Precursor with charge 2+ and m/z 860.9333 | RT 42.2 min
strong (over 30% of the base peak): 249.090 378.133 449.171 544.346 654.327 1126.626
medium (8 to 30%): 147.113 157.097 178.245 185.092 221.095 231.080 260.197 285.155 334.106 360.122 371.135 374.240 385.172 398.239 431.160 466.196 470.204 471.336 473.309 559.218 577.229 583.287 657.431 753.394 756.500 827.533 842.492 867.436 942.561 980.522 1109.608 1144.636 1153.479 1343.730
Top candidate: M[Oxidation]TEAQW[Oxidation]DAVIAVNLK
ID confidence: 0.90
Formula: C75H121N19O25S
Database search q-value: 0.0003
Taxon: Prevotella intermedia
Precursor neutral mass: 1719.852 Da
Order not fixed by the main ion series: M1-T2
Annotation:
147.113 → y1
260.197 → y2
374.240 → y3
473.309 → y4
544.346 → y5
657.431 → y6
756.500 → y7
827.533 → y8
942.561 → y9
1144.636 → y10
1343.730 → y12
249.090 → b2
378.133 → b3
449.171 → b4
577.229 → b5
1126.626 → y10-H2O
185.092 → b2-CH4SO
231.080 → b2-H2O
360.122 → b3-H2O
385.172 → b4-CH4SO
431.160 → b4-H2O
559.218 → b5-H2O
221.095 → a2
285.155 → AVN internal
398.239 → IAVN internal

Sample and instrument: The origin of the sample is Prevotella intermedia ATCC 25611 = DSM 20706. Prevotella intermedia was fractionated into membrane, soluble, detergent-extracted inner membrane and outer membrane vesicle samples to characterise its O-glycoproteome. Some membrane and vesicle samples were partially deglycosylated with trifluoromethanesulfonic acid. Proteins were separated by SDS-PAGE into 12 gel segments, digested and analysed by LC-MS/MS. The proteins underwent trypsin digestion. The mass spectrometer used was Orbitrap Fusion Lumos, with HCD as the fragmentation method.